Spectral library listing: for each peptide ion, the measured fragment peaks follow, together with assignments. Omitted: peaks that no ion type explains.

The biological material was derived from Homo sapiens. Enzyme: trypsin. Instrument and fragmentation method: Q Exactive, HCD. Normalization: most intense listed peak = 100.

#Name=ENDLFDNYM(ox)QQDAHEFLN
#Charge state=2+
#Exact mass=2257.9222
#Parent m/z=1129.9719
|idx|m/e|abundance %|assignment|
|:---|:---|:---|:---|
|1|110.07|14|Imm-H|
|2|120.08|27|Imm-F|
|3|133.06|18|y1|
|4|136.08|32|Imm-Y|
|5|226.08|27|b2-H2O|
|6|229.12|25|y2-NH3|
|7|230.08|11|int(ND)|
|8|244.09|17|b2|
|9|246.14|20|y2|
|10|261.16|16|int(LF)|
|11|341.11|95|b3-H2O|
|12|343.16|14|int(NDL)|
|13|359.12|100|b3|
|14|376.19|12|y3-NH3|
|15|444.21|22|a4|
|16|454.19|58|b4-H2O|
|17|472.20|33|b4|
|18|601.26|16|b5-H2O|
|19|619.27|14|b5|
|20|659.31|22|y5|
|21|713.32|16|y6-NH3|
|22|730.35|21|y6|
|23|845.37|25|y7|
|24|956.41|11|y8-NH3|
|25|993.39|17|b8-H2O|
|26|994.38|16|b8-NH3|
|27|1084.47|23|y9-NH3|
|28|1101.49|15|y9|
|29|1248.52|29|y10|
|30|1394.56|11|y11-NH3|
|31|1411.58|14|y11|
|32|1525.64|15|y12|
|33|1640.66|22|y13|
$$$$
Confidence: almost certain, 99%

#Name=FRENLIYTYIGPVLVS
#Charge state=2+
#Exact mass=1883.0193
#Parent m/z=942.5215
|idx|m/e|abundance %|assignment|
|:---|:---|:---|:---|
|1|102.06|14|Imm-E|
|2|120.08|62|Imm-F|
|3|136.08|84|Imm-Y|
|4|155.08|33|int(GP)|
|5|169.13|65|int(PV-CO)|
|6|185.16|31|int(VL-CO)|
|7|187.11|10|y2-H2O|
|8|197.13|41|int(PV)|
|9|205.12|14|y2|
|10|213.16|39|int(VL)|
|11|228.13|12|int(NL)|
|12|254.15|52|int(GPV)|
|13|265.12|11|int(YT)|
|14|310.21|34|int(PVL)|
|15|367.23|44|int(IGPV)|
|16|409.28|11|int(PVLV)|
|17|510.27|10|b8-H2O++|
|18|514.33|13|y5|
|19|571.35|19|y6|
|20|591.80|24|b9-H2O++|
|21|600.80|11|b9++|
|22|660.35|16|b5|
|23|685.86|13|b11++|
|24|734.38|11|b12++|
|25|773.43|51|b6|
|26|783.92|12|b13++|
|27|936.49|30|b7|
|28|1019.53|13|b8-H2O|
|29|1037.54|22|b8|
|30|1200.60|52|b9|
|31|1285.69|39|a10|
|32|1313.69|100|b10|
|33|1370.71|79|b11|
|34|1566.83|26|b13|
$$$$
Confidence: almost certain, 99%